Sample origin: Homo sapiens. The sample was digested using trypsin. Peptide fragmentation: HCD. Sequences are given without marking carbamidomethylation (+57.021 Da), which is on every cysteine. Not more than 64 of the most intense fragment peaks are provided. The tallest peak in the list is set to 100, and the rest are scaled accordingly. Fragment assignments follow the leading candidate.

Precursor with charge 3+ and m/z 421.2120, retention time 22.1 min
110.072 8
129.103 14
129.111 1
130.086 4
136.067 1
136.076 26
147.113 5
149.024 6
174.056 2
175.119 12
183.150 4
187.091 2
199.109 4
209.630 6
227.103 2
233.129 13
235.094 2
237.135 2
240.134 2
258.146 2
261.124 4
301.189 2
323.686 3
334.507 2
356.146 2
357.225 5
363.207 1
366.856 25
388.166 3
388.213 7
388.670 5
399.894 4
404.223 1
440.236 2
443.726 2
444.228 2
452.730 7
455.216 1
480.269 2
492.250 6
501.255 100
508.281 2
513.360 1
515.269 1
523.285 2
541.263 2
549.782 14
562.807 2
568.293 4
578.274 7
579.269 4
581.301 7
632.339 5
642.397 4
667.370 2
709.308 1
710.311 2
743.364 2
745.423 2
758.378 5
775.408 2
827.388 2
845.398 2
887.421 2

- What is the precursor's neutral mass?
  The calculation (m/z − 1.00728) × 3 returns 1260.614 Da.

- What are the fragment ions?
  {"y8++": 501.26, "immonium Y": 136.08, "y9+++": 366.86, "y9++": 549.78, "a2": 233.13, "y1": 175.12, "y7++": 452.73, "y3++": 209.63, "y8-H2O++": 492.25, "y6-NH3": 758.38, "internal-PE-CO": 199.11, "b2": 261.12, "y5++": 323.69, "internal-PE": 227.10, "y8+++": 334.51, "y7-NH3": 887.42, "y7-H2O++": 443.73, "internal-PEE": 356.15, "y6": 775.41, "internal-PEEV": 455.22}

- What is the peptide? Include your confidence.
  * YPPEEVESRR (99%)